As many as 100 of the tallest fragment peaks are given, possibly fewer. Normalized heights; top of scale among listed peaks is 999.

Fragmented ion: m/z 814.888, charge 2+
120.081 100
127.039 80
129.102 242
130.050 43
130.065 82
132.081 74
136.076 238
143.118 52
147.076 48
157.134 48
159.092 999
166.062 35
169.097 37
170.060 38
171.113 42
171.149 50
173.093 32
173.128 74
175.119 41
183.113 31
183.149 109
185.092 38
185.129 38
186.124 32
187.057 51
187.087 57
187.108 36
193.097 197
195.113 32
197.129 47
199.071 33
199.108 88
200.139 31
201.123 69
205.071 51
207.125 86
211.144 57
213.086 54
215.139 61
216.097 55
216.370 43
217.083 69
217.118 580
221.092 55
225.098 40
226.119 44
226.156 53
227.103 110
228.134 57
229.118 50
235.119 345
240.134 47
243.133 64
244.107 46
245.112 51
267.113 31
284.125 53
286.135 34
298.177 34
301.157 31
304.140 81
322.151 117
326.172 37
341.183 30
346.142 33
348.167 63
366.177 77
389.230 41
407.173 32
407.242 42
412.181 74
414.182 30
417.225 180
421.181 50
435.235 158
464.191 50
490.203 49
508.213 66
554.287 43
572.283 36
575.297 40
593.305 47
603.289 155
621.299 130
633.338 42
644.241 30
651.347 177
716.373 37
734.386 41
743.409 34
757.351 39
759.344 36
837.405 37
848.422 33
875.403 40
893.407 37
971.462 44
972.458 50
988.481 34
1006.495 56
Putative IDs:
- GYWGTNLGEPHSLPT - 0.98
Calculated monoisotopic mass: 1627.7631 Da
Protein: Small ribosomal subunit protein uS5 (AA0117_g2413, A0A177E3F8)
Protein positions: 149-163
Observed mass: 1627.761 Da
Termini: one end was not made by the enzyme
Residues whose order the peaks leave open: G1-Y2, T5-L7, G8-E9, H11-L13, P14-T15
Peak identities:
136.076	imm. Y
159.092	imm. W
193.097	a(2)
199.108	y(2)-H2O
217.118	y(2)
221.092	b(2)
284.125	internal GEP
298.177	internal SLP
304.140	internal PHS-H2O
322.151	internal PHS
407.173	b(3)
421.181	internal GEPH
435.235	internal PHSL
464.191	b(4)
554.287	y(5)
603.289	y(12)-NH3 2+
633.338	y(6)-H2O
651.347	y(6)
837.405	y(8)

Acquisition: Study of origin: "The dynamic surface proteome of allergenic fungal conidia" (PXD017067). Sample conditions: organism: Alternaria alternata; material: resting conidia. The proteins were cleaved with trypsin. Measured on Q Exactive.